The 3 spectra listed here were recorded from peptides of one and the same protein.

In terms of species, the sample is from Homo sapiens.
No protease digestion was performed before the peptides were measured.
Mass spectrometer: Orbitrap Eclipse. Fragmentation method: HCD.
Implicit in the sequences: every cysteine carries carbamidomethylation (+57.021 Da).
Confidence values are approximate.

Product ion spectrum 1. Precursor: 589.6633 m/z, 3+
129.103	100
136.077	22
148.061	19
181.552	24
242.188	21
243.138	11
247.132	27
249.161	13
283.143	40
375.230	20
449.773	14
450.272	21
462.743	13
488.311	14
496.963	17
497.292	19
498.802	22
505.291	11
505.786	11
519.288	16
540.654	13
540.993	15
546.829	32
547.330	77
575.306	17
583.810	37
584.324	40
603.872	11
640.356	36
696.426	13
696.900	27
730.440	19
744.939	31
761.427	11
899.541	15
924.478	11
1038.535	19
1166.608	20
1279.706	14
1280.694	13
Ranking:
  KNNRFYTIEILKVE - almost certain, 99%
Assigned peaks: b9(2+) = 583.810, b10(2+) = 640.356, y11-18(2+) = 696.900, y2 = 247.132, Imm-Y = 136.077, b9 = 1166.608, y3 = 375.230, y1 = 148.061, y6 = 730.440, b9-17(2+) = 575.306, b8(2+) = 519.288, b10 = 1279.706, y4 = 488.311, b7(2+) = 462.743, b7 = 924.478

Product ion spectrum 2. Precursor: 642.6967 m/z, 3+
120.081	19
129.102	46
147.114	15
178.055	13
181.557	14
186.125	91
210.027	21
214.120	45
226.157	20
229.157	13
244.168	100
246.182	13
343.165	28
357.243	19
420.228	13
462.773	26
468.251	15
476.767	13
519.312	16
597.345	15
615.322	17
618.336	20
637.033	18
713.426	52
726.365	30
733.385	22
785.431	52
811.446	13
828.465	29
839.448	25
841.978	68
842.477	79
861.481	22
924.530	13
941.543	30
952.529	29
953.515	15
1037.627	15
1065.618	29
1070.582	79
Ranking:
  [-17.0265]-QDNTRKIIIKNFDIPK - almost certain, 99%
Assigned peaks: y2 = 244.168, b14(2+) 13C = 842.477, b14(2+) = 841.978, b13(2+) = 785.431, y1-18 = 129.102, b6 = 726.365, b8 = 952.529, b9 = 1065.618, b7 = 839.448, y7 = 861.481, y6 = 733.385, y2-18 = 226.157, Imm-F = 120.081, y3 = 357.243, parent-17(3+) = 637.033, y1 = 147.114, b8-17(2+) = 468.251, b10(2+) = 597.345, b7(2+) = 420.228, a7 = 811.446, b8(2+) = 476.767, a8 = 924.530

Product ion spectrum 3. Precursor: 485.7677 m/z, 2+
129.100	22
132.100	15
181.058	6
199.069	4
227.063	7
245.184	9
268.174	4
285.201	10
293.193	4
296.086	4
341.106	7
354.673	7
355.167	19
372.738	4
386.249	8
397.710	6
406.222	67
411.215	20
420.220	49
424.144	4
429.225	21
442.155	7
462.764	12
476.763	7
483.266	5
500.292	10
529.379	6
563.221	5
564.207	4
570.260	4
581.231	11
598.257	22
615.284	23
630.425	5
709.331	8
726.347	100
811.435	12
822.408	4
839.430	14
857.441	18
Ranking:
  [-17.0265]-QDNTRKII - almost certain, 99%
Assigned peaks: b6 = 726.347, b7(2+) = 420.220, b5 = 598.257, b7-18(2+) = 411.215, b6-17(2+) = 355.167, y1 = 132.100, b7 = 839.430, a7 = 811.435, b5-17 = 581.231, int(NTRK) = 500.292, int(RK) = 285.201, y2 = 245.184, int(TRK) = 386.249, b6-17 = 709.331, b3 = 341.106, b2 = 227.063, b6-18(2+) = 354.673, b4 = 442.155, parent-18(2+) = 476.763, y4 = 529.379, y5 = 630.425, b4-18 = 424.144, y6(2+) = 372.738, a2 = 199.069, a5 = 570.260, b7-17 = 822.408

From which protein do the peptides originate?
Prolactin-inducible protein (PIP, P12273).

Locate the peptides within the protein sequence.
QDNTRKII (29-36), QDNTRKIIIKNFDIPK (29-44), KNNRFYTIEILKVE (133-146).

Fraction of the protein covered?
Of the 146 residues in the protein, the peptides cover 30, or 21%.